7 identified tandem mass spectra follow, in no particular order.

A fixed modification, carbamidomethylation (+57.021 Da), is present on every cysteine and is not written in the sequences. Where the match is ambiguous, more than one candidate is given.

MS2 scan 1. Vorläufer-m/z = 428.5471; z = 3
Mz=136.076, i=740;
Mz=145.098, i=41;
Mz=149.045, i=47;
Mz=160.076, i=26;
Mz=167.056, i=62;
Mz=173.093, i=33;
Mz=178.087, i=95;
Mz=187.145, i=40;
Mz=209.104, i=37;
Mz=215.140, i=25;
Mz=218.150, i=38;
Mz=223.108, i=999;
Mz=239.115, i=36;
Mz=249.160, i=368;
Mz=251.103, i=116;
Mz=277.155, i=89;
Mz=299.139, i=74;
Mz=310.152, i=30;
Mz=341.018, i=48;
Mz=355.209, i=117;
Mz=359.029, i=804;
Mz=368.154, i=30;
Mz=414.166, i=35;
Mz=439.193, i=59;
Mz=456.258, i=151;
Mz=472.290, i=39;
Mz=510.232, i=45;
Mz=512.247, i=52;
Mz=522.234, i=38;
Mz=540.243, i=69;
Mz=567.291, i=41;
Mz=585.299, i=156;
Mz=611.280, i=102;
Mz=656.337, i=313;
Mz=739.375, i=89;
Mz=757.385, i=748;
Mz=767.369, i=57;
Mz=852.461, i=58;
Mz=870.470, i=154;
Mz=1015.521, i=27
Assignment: SYYLTAETHAK
Estimated probability: 99%
Other candidates: none close
Theoretical neutral mass: 1282.6194 Da; Mass error: +0.1 ppm; Protein's organism: Trichoplusia ni; Precursor neutral mass: 1282.619 Da; Order not shown by the fragments: S1-Y2, A10-K11
Peak annotations:
Mz=136.076, i=740, assignment=Imm-Y;
Mz=145.098, i=41, assignment=internal-TA-CO;
Mz=149.045, i=47, assignment=none;
Mz=160.076, i=26, assignment=none;
Mz=167.056, i=62, assignment=none;
Mz=173.093, i=33, assignment=internal-TA;
Mz=178.087, i=95, assignment=none;
Mz=187.145, i=40, assignment=internal-LT-CO;
Mz=209.104, i=37, assignment=internal-HA;
Mz=215.140, i=25, assignment=internal-LT;
Mz=218.150, i=38, assignment=y2;
Mz=223.108, i=999, assignment=a2;
Mz=239.115, i=36, assignment=internal-TH;
Mz=249.160, i=368, assignment=internal-YL-CO;
Mz=251.103, i=116, assignment=b2;
Mz=277.155, i=89, assignment=internal-YL;
Mz=299.139, i=74, assignment=none;
Mz=310.152, i=30, assignment=internal-THA;
Mz=341.018, i=48, assignment=none;
Mz=355.209, i=117, assignment=y3;
Mz=359.029, i=804, assignment=none;
Mz=368.154, i=30, assignment=none;
Mz=414.166, i=35, assignment=b3;
Mz=439.193, i=59, assignment=internal-AETH;
Mz=456.258, i=151, assignment=y4;
Mz=472.290, i=39, assignment=none;
Mz=510.232, i=45, assignment=none;
Mz=512.247, i=52, assignment=none;
Mz=522.234, i=38, assignment=none;
Mz=540.243, i=69, assignment=none;
Mz=567.291, i=41, assignment=y5-H2O;
Mz=585.299, i=156, assignment=y5;
Mz=611.280, i=102, assignment=none;
Mz=656.337, i=313, assignment=y6;
Mz=739.375, i=89, assignment=y7-H2O;
Mz=757.385, i=748, assignment=y7;
Mz=767.369, i=57, assignment=none;
Mz=852.461, i=58, assignment=y8-H2O;
Mz=870.470, i=154, assignment=y8;
Mz=1015.521, i=27, assignment=y9-H2O

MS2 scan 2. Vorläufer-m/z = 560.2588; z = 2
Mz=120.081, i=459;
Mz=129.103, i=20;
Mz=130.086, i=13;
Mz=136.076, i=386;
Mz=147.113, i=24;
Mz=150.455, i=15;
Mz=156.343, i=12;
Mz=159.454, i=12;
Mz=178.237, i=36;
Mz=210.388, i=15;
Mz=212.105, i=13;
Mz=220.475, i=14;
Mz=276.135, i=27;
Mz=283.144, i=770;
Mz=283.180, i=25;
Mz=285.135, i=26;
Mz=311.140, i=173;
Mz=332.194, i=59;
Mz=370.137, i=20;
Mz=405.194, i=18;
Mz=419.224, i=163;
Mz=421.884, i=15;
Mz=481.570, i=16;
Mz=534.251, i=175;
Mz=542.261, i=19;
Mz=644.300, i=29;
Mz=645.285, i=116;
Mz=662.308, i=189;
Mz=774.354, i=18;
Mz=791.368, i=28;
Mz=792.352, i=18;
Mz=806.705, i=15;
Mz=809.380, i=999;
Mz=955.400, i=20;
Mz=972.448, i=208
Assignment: FYFQDSGQK
Estimated probability: 99%
Other candidates: none close
Theoretical neutral mass: 1118.5033 Da; Mass error: -0.2 ppm; Precursor neutral mass: 1118.503 Da; Order not shown by the fragments: G7-Q8
Peak annotations:
Mz=120.081, i=459, assignment=Imm-F;
Mz=129.103, i=20, assignment=y1-H2O;
Mz=130.086, i=13, assignment=y1-NH3;
Mz=136.076, i=386, assignment=Imm-Y;
Mz=147.113, i=24, assignment=y1;
Mz=150.455, i=15, assignment=none;
Mz=156.343, i=12, assignment=none;
Mz=159.454, i=12, assignment=none;
Mz=178.237, i=36, assignment=none;
Mz=210.388, i=15, assignment=none;
Mz=212.105, i=13, assignment=none;
Mz=220.475, i=14, assignment=none;
Mz=276.135, i=27, assignment=internal-FQ;
Mz=283.144, i=770, assignment=a2;
Mz=283.180, i=25, assignment=none;
Mz=285.135, i=26, assignment=none;
Mz=311.140, i=173, assignment=b2;
Mz=332.194, i=59, assignment=y3;
Mz=370.137, i=20, assignment=none;
Mz=405.194, i=18, assignment=y7^2;
Mz=419.224, i=163, assignment=y4;
Mz=421.884, i=15, assignment=none;
Mz=481.570, i=16, assignment=none;
Mz=534.251, i=175, assignment=y5;
Mz=542.261, i=19, assignment=none;
Mz=644.300, i=29, assignment=y6-H2O;
Mz=645.285, i=116, assignment=y6-NH3;
Mz=662.308, i=189, assignment=y6;
Mz=774.354, i=18, assignment=none;
Mz=791.368, i=28, assignment=y7-H2O;
Mz=792.352, i=18, assignment=y7-NH3;
Mz=806.705, i=15, assignment=none;
Mz=809.380, i=999, assignment=y7;
Mz=955.400, i=20, assignment=b8-H2O;
Mz=972.448, i=208, assignment=y8

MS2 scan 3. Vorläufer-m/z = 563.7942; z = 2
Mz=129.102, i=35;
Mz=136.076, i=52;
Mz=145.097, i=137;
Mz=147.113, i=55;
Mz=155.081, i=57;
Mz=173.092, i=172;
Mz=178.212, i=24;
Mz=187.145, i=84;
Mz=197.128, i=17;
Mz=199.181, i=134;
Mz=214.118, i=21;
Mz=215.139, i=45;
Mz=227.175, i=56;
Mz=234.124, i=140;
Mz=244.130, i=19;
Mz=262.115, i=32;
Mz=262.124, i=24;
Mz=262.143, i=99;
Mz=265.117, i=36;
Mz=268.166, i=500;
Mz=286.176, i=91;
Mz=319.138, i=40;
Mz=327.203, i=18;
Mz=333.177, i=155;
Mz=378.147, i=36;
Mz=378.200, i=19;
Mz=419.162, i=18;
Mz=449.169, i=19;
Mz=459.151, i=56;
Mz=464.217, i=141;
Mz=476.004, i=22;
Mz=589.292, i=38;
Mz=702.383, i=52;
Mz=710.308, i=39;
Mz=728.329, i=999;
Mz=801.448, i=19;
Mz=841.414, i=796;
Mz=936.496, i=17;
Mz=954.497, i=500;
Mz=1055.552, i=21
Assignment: ATLLYTMADK
Estimated probability: 99%
Other candidates: none close
Theoretical neutral mass: 1125.5740 Da; Mass error: -0.1 ppm; Precursor neutral mass: 1125.574 Da; Order not shown by the fragments: Y5-T6
Peak annotations:
Mz=129.102, i=35, assignment=y1-H2O;
Mz=136.076, i=52, assignment=Imm-Y;
Mz=145.097, i=137, assignment=a2;
Mz=147.113, i=55, assignment=y1;
Mz=155.081, i=57, assignment=b2-H2O;
Mz=173.092, i=172, assignment=b2;
Mz=178.212, i=24, assignment=none;
Mz=187.145, i=84, assignment=internal-TL-CO;
Mz=197.128, i=17, assignment=internal-TL-H2O;
Mz=199.181, i=134, assignment=internal-LL-CO;
Mz=214.118, i=21, assignment=none;
Mz=215.139, i=45, assignment=internal-TL;
Mz=227.175, i=56, assignment=internal-LL;
Mz=234.124, i=140, assignment=none;
Mz=244.130, i=19, assignment=y2-H2O;
Mz=262.115, i=32, assignment=none;
Mz=262.124, i=24, assignment=none;
Mz=262.143, i=99, assignment=y2;
Mz=265.117, i=36, assignment=internal-YT;
Mz=268.166, i=500, assignment=b3-H2O;
Mz=286.176, i=91, assignment=b3;
Mz=319.138, i=40, assignment=none;
Mz=327.203, i=18, assignment=none;
Mz=333.177, i=155, assignment=y3;
Mz=378.147, i=36, assignment=none;
Mz=378.200, i=19, assignment=internal-LYT;
Mz=419.162, i=18, assignment=internal-TMAD;
Mz=449.169, i=19, assignment=none;
Mz=459.151, i=56, assignment=none;
Mz=464.217, i=141, assignment=y4;
Mz=476.004, i=22, assignment=none;
Mz=589.292, i=38, assignment=none;
Mz=702.383, i=52, assignment=none;
Mz=710.308, i=39, assignment=none;
Mz=728.329, i=999, assignment=y6;
Mz=801.448, i=19, assignment=none;
Mz=841.414, i=796, assignment=y7;
Mz=936.496, i=17, assignment=none;
Mz=954.497, i=500, assignment=y8;
Mz=1055.552, i=21, assignment=y9

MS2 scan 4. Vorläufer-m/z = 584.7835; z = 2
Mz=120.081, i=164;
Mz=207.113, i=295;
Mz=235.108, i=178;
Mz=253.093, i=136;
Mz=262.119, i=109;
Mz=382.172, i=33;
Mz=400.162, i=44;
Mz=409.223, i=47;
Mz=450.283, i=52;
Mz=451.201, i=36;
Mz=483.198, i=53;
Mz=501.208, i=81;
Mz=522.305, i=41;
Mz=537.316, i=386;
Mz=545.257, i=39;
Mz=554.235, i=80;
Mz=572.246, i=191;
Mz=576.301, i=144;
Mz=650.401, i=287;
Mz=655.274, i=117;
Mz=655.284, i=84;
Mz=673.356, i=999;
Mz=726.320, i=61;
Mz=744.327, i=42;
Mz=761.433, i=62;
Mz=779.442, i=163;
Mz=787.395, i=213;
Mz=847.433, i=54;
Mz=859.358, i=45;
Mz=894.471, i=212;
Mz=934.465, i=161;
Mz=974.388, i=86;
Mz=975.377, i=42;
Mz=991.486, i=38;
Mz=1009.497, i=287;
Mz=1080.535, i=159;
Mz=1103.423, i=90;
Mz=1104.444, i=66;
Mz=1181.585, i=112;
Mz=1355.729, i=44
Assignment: SFFNPPSTGSK
Estimated probability: 90%
Other candidates: none close
Theoretical neutral mass: 1167.5560 Da; Mass error: -3.1 ppm; Precursor neutral mass: 1167.552 Da; Order not shown by the fragments: S1-F2, P6-K11
Peak annotations:
Mz=120.081, i=164, assignment=Imm-F;
Mz=207.113, i=295, assignment=a2;
Mz=235.108, i=178, assignment=b2;
Mz=253.093, i=136, assignment=none;
Mz=262.119, i=109, assignment=none;
Mz=382.172, i=33, assignment=b3;
Mz=400.162, i=44, assignment=none;
Mz=409.223, i=47, assignment=none;
Mz=450.283, i=52, assignment=none;
Mz=451.201, i=36, assignment=none;
Mz=483.198, i=53, assignment=none;
Mz=501.208, i=81, assignment=none;
Mz=522.305, i=41, assignment=none;
Mz=537.316, i=386, assignment=none;
Mz=545.257, i=39, assignment=none;
Mz=554.235, i=80, assignment=none;
Mz=572.246, i=191, assignment=none;
Mz=576.301, i=144, assignment=y6;
Mz=650.401, i=287, assignment=none;
Mz=655.274, i=117, assignment=none;
Mz=655.284, i=84, assignment=none;
Mz=673.356, i=999, assignment=y7;
Mz=726.320, i=61, assignment=none;
Mz=744.327, i=42, assignment=none;
Mz=761.433, i=62, assignment=none;
Mz=779.442, i=163, assignment=none;
Mz=787.395, i=213, assignment=y8;
Mz=847.433, i=54, assignment=none;
Mz=859.358, i=45, assignment=none;
Mz=894.471, i=212, assignment=none;
Mz=934.465, i=161, assignment=y9;
Mz=974.388, i=86, assignment=none;
Mz=975.377, i=42, assignment=none;
Mz=991.486, i=38, assignment=none;
Mz=1009.497, i=287, assignment=none;
Mz=1080.535, i=159, assignment=none;
Mz=1103.423, i=90, assignment=none;
Mz=1104.444, i=66, assignment=none;
Mz=1181.585, i=112, assignment=none;
Mz=1355.729, i=44, assignment=none

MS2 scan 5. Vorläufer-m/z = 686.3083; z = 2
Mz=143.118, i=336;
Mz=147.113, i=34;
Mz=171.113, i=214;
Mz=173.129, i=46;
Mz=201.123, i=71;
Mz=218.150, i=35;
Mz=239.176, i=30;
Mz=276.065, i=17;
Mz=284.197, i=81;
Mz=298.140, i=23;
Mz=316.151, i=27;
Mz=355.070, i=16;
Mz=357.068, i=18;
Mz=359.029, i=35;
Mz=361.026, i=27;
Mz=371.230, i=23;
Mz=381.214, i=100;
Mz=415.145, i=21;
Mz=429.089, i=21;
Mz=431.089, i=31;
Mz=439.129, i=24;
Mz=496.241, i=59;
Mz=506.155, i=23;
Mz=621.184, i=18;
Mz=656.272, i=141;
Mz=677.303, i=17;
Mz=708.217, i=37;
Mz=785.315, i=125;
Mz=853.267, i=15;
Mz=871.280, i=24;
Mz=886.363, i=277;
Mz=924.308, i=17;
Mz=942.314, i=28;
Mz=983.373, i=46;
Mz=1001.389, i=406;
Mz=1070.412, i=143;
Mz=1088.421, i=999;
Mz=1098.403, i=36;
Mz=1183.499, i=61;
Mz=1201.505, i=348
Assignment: GILSDTECDYAK
Estimated probability: 99%
Other candidates: none close
Theoretical neutral mass: 1370.6024 Da; Mass error: -0.3 ppm; Precursor neutral mass: 1370.602 Da; Order not shown by the fragments: G1-I2
Peak annotations:
Mz=143.118, i=336, assignment=a2;
Mz=147.113, i=34, assignment=y1;
Mz=171.113, i=214, assignment=b2;
Mz=173.129, i=46, assignment=none;
Mz=201.123, i=71, assignment=y2-NH3;
Mz=218.150, i=35, assignment=y2;
Mz=239.176, i=30, assignment=none;
Mz=276.065, i=17, assignment=internal-CD;
Mz=284.197, i=81, assignment=b3;
Mz=298.140, i=23, assignment=internal-LSD-H2O;
Mz=316.151, i=27, assignment=internal-LSD;
Mz=355.070, i=16, assignment=none;
Mz=357.068, i=18, assignment=none;
Mz=359.029, i=35, assignment=none;
Mz=361.026, i=27, assignment=none;
Mz=371.230, i=23, assignment=b4;
Mz=381.214, i=100, assignment=y3;
Mz=415.145, i=21, assignment=none;
Mz=429.089, i=21, assignment=none;
Mz=431.089, i=31, assignment=none;
Mz=439.129, i=24, assignment=internal-CDY;
Mz=496.241, i=59, assignment=y4;
Mz=506.155, i=23, assignment=internal-DTEC;
Mz=621.184, i=18, assignment=none;
Mz=656.272, i=141, assignment=y5;
Mz=677.303, i=17, assignment=precursor-H2O^2;
Mz=708.217, i=37, assignment=none;
Mz=785.315, i=125, assignment=y6;
Mz=853.267, i=15, assignment=none;
Mz=871.280, i=24, assignment=none;
Mz=886.363, i=277, assignment=y7;
Mz=924.308, i=17, assignment=none;
Mz=942.314, i=28, assignment=none;
Mz=983.373, i=46, assignment=y8-H2O;
Mz=1001.389, i=406, assignment=y8;
Mz=1070.412, i=143, assignment=y9-H2O;
Mz=1088.421, i=999, assignment=y9;
Mz=1098.403, i=36, assignment=none;
Mz=1183.499, i=61, assignment=y10-H2O;
Mz=1201.505, i=348, assignment=y10

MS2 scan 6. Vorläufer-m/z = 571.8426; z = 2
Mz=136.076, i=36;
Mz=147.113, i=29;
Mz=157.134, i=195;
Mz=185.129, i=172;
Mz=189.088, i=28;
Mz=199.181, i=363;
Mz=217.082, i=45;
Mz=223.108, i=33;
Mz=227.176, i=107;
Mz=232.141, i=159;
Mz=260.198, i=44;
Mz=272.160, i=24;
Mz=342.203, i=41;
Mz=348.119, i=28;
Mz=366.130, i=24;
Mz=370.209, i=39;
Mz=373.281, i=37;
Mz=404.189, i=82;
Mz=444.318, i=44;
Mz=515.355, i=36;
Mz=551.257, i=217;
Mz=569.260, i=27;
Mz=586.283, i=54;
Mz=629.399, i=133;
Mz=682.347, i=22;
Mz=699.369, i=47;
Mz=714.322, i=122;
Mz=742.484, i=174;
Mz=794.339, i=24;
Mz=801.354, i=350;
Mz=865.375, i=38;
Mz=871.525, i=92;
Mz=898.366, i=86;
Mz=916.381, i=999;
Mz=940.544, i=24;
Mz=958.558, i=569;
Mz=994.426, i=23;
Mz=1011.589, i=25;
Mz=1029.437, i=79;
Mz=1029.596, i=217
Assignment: IASELNAAILK
Estimated probability: 99%
Other candidates: none close
Theoretical neutral mass: 1141.6707 Da; Mass error: -0.0 ppm; Precursor neutral mass: 1141.671 Da; Order not shown by the fragments: none
Peak annotations:
Mz=136.076, i=36, assignment=none;
Mz=147.113, i=29, assignment=y1;
Mz=157.134, i=195, assignment=a2;
Mz=185.129, i=172, assignment=b2;
Mz=189.088, i=28, assignment=none;
Mz=199.181, i=363, assignment=none;
Mz=217.082, i=45, assignment=none;
Mz=223.108, i=33, assignment=none;
Mz=227.176, i=107, assignment=none;
Mz=232.141, i=159, assignment=none;
Mz=260.198, i=44, assignment=y2;
Mz=272.160, i=24, assignment=b3;
Mz=342.203, i=41, assignment=none;
Mz=348.119, i=28, assignment=none;
Mz=366.130, i=24, assignment=none;
Mz=370.209, i=39, assignment=internal-LNAA;
Mz=373.281, i=37, assignment=y3;
Mz=404.189, i=82, assignment=none;
Mz=444.318, i=44, assignment=y4;
Mz=515.355, i=36, assignment=y5;
Mz=551.257, i=217, assignment=none;
Mz=569.260, i=27, assignment=none;
Mz=586.283, i=54, assignment=none;
Mz=629.399, i=133, assignment=y6;
Mz=682.347, i=22, assignment=b7-NH3;
Mz=699.369, i=47, assignment=b7;
Mz=714.322, i=122, assignment=none;
Mz=742.484, i=174, assignment=y7;
Mz=794.339, i=24, assignment=none;
Mz=801.354, i=350, assignment=none;
Mz=865.375, i=38, assignment=none;
Mz=871.525, i=92, assignment=y8;
Mz=898.366, i=86, assignment=none;
Mz=916.381, i=999, assignment=none;
Mz=940.544, i=24, assignment=y9-H2O;
Mz=958.558, i=569, assignment=y9;
Mz=994.426, i=23, assignment=none;
Mz=1011.589, i=25, assignment=y10-H2O;
Mz=1029.437, i=79, assignment=none;
Mz=1029.596, i=217, assignment=y10

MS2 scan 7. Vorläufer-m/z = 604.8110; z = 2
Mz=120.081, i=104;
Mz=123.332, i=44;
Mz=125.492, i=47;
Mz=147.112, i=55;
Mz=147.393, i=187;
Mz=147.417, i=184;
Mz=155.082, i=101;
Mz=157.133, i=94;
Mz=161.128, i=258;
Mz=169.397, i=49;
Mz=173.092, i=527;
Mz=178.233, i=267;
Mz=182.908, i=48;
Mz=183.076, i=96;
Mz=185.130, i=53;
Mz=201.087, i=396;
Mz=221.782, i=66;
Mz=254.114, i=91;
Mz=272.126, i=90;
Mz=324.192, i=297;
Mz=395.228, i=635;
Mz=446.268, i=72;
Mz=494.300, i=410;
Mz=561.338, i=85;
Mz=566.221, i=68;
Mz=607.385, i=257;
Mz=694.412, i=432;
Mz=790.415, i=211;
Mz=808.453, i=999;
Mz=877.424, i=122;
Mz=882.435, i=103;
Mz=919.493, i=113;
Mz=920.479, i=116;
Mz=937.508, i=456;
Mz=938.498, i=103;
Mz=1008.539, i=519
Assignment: EAAEFLAATASK
Estimated probability: 90%
Other candidates: none close
Theoretical neutral mass: 1207.6085 Da; Mass error: -0.8 ppm; Precursor neutral mass: 1207.607 Da; Order not shown by the fragments: E1-A2, F5-S11
Peak annotations:
Mz=120.081, i=104, assignment=Imm-F;
Mz=123.332, i=44, assignment=none;
Mz=125.492, i=47, assignment=none;
Mz=147.112, i=55, assignment=y1;
Mz=147.393, i=187, assignment=none;
Mz=147.417, i=184, assignment=none;
Mz=155.082, i=101, assignment=none;
Mz=157.133, i=94, assignment=internal-LA-CO;
Mz=161.128, i=258, assignment=none;
Mz=169.397, i=49, assignment=none;
Mz=173.092, i=527, assignment=a2;
Mz=178.233, i=267, assignment=none;
Mz=182.908, i=48, assignment=none;
Mz=183.076, i=96, assignment=b2-H2O;
Mz=185.130, i=53, assignment=internal-LA;
Mz=201.087, i=396, assignment=b2;
Mz=221.782, i=66, assignment=none;
Mz=254.114, i=91, assignment=b3-H2O;
Mz=272.126, i=90, assignment=b3;
Mz=324.192, i=297, assignment=none;
Mz=395.228, i=635, assignment=none;
Mz=446.268, i=72, assignment=none;
Mz=494.300, i=410, assignment=none;
Mz=561.338, i=85, assignment=none;
Mz=566.221, i=68, assignment=none;
Mz=607.385, i=257, assignment=none;
Mz=694.412, i=432, assignment=none;
Mz=790.415, i=211, assignment=none;
Mz=808.453, i=999, assignment=y8;
Mz=877.424, i=122, assignment=none;
Mz=882.435, i=103, assignment=none;
Mz=919.493, i=113, assignment=y9-H2O;
Mz=920.479, i=116, assignment=y9-NH3;
Mz=937.508, i=456, assignment=y9;
Mz=938.498, i=103, assignment=none;
Mz=1008.539, i=519, assignment=y10

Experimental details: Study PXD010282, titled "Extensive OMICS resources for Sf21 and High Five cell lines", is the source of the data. Species in the dataset: Spodoptera frugiperda and Trichoplusia ni. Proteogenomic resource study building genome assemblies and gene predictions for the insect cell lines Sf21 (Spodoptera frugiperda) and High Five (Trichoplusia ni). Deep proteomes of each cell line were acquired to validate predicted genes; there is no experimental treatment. The proteins underwent trypsin digestion. The peak lists were processed by MaxQuant, which moves fragments of known charge to their 1+ m/z.